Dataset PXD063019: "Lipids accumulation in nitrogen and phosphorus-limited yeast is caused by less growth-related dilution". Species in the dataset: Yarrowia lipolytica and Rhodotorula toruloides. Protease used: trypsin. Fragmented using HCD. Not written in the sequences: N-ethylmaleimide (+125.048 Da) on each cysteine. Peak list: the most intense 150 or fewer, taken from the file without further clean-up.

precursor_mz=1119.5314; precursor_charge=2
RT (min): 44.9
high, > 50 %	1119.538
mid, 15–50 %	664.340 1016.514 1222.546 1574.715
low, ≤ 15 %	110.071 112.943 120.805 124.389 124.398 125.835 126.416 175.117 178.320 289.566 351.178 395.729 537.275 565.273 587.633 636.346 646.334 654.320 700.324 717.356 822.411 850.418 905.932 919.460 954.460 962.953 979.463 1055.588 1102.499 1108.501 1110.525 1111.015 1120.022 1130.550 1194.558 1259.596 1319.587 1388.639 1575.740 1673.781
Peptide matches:
1. ALENHVWEENPPPAGSATYR	0.99
Precursor mass error: -0.8 ppm
Share of listed intensity explained: 58%
Bonds covered: 12 of 19
Neutral mass: 2237.048 Da
Annotation: 1016.514 is y(10); 1574.715 is y(14); 664.340 is b(6); 1222.546 is b(10); 1111.015 is precursor-NH3 2+; 565.273 is b(5); 1388.639 is y(13); 919.460 is y(9); 537.275 is a(5); 1130.550 is y(11); 822.411 is y(8); 1259.596 is y(12); 1673.781 is y(15); 979.463 is b(8); 1108.501 is b(9); 1110.525 is precursor-H2O 2+; 850.418 is b(7); 636.346 is a(6); 1319.587 is b(11); 962.953 is y(17) 2+; 905.932 is y(16) 2+; 700.324 is b(12)-NH3 2+; 654.320 is y(6); 175.117 is y(1); 646.334 is b(6)-H2O; 351.178 is internal NHV; 110.071 is Imm-H